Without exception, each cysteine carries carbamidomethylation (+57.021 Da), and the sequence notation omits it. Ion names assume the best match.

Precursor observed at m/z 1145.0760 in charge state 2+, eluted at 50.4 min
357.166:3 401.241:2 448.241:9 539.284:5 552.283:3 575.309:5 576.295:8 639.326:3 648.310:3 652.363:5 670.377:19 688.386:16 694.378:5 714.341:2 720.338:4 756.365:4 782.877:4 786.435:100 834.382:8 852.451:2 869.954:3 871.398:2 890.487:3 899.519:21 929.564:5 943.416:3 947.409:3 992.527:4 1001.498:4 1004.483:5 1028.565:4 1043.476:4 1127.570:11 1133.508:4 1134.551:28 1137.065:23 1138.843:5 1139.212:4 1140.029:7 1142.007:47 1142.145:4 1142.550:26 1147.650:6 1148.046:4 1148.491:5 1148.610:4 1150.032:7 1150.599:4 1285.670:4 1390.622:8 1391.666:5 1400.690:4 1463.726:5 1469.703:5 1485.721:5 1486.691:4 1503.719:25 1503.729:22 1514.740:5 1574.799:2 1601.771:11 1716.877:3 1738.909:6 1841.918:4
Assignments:
* 448.241 = y4
* 576.295 = y5 +Q
* 786.435 = y7 +PL
* 899.519 = y8 +L
* 1028.565 = y9 +E
* 1285.670 = y11 +EQ
* 1400.690 = y12 +D
* 1514.740 = y13 +N
* 1601.771 = y14 +S
* 1001.498 = y18++
* 401.241 = b4
* 575.309 = b6 +SS
* 688.386 = b7 +I
* 1004.483 = b10 +SND
* 1390.622 = b13 +EQE
* 1503.719 = b14 +L
* 1841.918 = b17 +PLQ
* 670.377 = b7-H2O
* 1485.721 = b14-H2O
* 1486.691 = b14-NH3
Interpretation: TSVISSISNDEQELPLQETAK [very high]
PTMs: none
Share of listed intensity explained: 46%
Cleavages seen: 12 of 20
Precursor neutral mass: 2288.137 Da
Order not fixed by the main ion series: T1-V3, E11-Q12, P15-L16, E18-K21

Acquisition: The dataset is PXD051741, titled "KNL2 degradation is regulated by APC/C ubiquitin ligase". Material from Arabidopsis thaliana was analysed. Experimental condition: extract: IgG bead affinity purification, in-gel tryptic digest. The proteins were cleaved with trypsin. Instrument = maXis.